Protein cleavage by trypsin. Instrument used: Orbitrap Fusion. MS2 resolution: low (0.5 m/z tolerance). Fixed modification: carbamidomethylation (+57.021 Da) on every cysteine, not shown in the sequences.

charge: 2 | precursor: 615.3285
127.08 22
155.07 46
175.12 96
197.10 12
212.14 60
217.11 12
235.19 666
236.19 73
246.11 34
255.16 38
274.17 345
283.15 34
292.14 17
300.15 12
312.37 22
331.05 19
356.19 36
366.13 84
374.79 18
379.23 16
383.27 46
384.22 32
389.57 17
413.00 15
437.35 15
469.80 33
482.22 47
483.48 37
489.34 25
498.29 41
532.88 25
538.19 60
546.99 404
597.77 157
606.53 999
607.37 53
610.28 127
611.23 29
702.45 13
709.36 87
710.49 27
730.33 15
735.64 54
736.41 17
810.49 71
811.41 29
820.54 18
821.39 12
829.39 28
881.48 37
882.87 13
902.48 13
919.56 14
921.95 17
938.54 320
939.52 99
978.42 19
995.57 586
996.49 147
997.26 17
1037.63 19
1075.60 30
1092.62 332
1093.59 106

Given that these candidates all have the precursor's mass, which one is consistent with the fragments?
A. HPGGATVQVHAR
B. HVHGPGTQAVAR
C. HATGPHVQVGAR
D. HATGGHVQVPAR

(A)
For the b and y ions, the match counts are 17 for A, 5 for B, 5 for C and 5 for D.

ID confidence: confident, 99%
Peak labels: 606.53 (p-18^2+) | 235.19 (b2) | 995.57 (y10) | 546.99 (y11^2+) | 274.17 (b3-18) | 1092.62 (y11) | 938.54 (y9) | 996.49 (y10 iso1) | 610.28 (y5) | 1093.59 (y11 iso1) | 939.52 (y9 iso1) | 175.12 (y1) | 709.36 (y6) | 810.49 (y7) | 482.22 (y4) | 383.27 (y3) | 498.29 (y10^2+) | 881.48 (y8) | 246.11 (y2) | 469.80 (y9^2+) | 1075.60 (y11-17) | 811.41 (y7 iso1) | 611.23 (y5 iso1) | 829.39 (b9-18) | 710.49 (y6 iso1) | 489.34 (y10-18^2+)